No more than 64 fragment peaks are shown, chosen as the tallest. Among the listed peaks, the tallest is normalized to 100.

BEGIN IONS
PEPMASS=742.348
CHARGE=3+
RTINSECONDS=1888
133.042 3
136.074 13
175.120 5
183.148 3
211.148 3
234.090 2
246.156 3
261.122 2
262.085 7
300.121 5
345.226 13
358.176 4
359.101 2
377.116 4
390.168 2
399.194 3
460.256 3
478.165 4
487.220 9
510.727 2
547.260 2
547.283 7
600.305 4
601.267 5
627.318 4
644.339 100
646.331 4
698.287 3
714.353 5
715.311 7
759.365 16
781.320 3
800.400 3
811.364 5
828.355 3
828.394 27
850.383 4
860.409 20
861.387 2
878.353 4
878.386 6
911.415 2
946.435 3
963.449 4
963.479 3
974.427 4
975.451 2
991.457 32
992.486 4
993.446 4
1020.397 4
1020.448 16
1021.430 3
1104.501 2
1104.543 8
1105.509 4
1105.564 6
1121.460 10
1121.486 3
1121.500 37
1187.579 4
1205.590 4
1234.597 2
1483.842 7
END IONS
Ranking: {"LPPYENNYITC[Carbamidomethyl]TDPSDVAR": "high"}
Chemical formula: C96H145N25O34S
Intensity explained: 74%
Cleavages seen: 15 of 18
From protein: phosphoenolpyruvate carboxykinase (GTP) (PCK1, A0A095BVS7)
Peak labels:
- y1 +R, 175.12
- y2 +A, 246.16
- y3 +V, 345.23
- y4 +D, 460.26
- y5 +S, 547.28
- y6 +P, 644.34
- y7 +D, 759.37
- y8 +T, 860.41
- y9 +C[Carbamidomethyl], 1020.45
- y9++, 510.73
- y10 +T, 1121.49
- b2 +LP, 211.15
- b5 +PYE, 600.31
- b6 +N, 714.35
- b7 +N, 828.39
- b8 +Y, 991.46
- b9 +I, 1104.54
- b10 +T, 1205.59
- y6-NH3, 627.32
- b7-NH3, 811.36
- b8-NH3, 974.43
- b10-H2O, 1187.58
- a2, 183.15
- a7, 800.40
- internal-TC[Carbamidomethyl]-CO, 234.09
- internal-PY, 261.12
- internal-TC[Carbamidomethyl], 262.09
- internal-DPS, 300.12
- internal-PPY, 358.18
- internal-C[Carbamidomethyl]TD-H2O, 359.10
- internal-C[Carbamidomethyl]TD, 377.12
- internal-PYE, 390.17
- internal-TC[Carbamidomethyl]TD, 478.17
- internal-PPYE, 487.22
- internal-PPYEN, 601.27
- internal-PPYENN, 715.31
- internal-PYENNY, 781.32
- imm C(cam), 133.04
- imm Y, 136.07

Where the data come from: The sample is from Schistosoma haematobium. First in-depth proteomic characterisation of Schistosoma haematobium extracts that interact with the host: adult excretory/secretory products, adult tegument, egg excretory/secretory products and soluble egg antigens. Adult ES, tegument and egg ES were fractionated by OFFGEL electrophoresis into 24 fractions per replicate, while soluble egg antigen samples were digested in solution; numbers of replicates differ between extracts. Adult/egg ES from 72 h serum-free Basch culture, tegument by freeze/thaw/vortex, SEA by urea/SDS lysis; OFFGEL fractionation (24 fractions) or in-solution trypsin digest; C18 nanoLC, TripleTOF 5600 DDA (IDA, top 20). Experimental condition: strain: Egyptian strain. Protease used: trypsin. These spectra were measured on TripleTOF 5600.